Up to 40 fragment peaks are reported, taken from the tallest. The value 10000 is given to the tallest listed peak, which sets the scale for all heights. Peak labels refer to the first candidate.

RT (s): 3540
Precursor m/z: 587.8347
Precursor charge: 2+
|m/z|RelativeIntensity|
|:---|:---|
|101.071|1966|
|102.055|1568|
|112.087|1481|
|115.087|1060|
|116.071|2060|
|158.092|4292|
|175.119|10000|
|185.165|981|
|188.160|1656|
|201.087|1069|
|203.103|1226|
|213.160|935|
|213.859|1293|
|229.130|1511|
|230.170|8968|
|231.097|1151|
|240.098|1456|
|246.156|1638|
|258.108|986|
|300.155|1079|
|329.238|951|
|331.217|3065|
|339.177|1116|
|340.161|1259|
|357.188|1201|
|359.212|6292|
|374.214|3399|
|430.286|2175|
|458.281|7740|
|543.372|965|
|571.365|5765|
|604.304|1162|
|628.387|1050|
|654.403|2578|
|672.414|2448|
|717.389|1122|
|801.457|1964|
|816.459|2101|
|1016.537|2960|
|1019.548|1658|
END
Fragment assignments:
175.119	y1 +R
246.156	y2 +A
374.214	y3 +Q
604.304	y5 +TE
717.389	y6 +L
816.459	y7 +V
359.212	b1 +(tmt)-E
458.281	b2 +V
571.365	b3 +L
672.414	b4 +T
801.457	b5 +E
158.092	y1-NH3
229.130	y2-NH3
357.188	y3-NH3
654.403	b4-H2O
331.217	a1
430.286	a2
543.372	a3
185.165	VL-CO internal
203.103	TE-CO internal
213.160	VL internal
231.097	TE internal
240.098	EQ-H2O internal
258.108	EQ internal
101.071	immonium Q
102.055	immonium E
112.087	immonium R-NH3
230.170	tag ion
Peptide matches:
1) (tmt)-EVLTEQAR | very high
Mods: a TMT 6/10/11-plex tag on the N-terminus
Chemical formula: C47[13C]4H88N13[15N]O17
Precursor error: -0.7 ppm
Matched intensity: 82%
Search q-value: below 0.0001
Protein match: Tubulin-specific chaperone A (Tbca, Q9V9U7)
Protein positions: 29-36
Residues whose order the peaks leave open: none

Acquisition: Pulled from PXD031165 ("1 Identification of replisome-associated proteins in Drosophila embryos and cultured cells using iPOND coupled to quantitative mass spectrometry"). The biological material was derived from Drosophila melanogaster. Recorded for this sample: material: whole embryos; time: 3-5 h after egg laying (post-MZT); extract: iPOND streptavidin pull-down of EdU-labelled nascent chromatin; multiplexed conditions: EdU pulse and thymidine chase replicates. Proteolytic enzyme: trypsin. Which fragmentation method? HCD.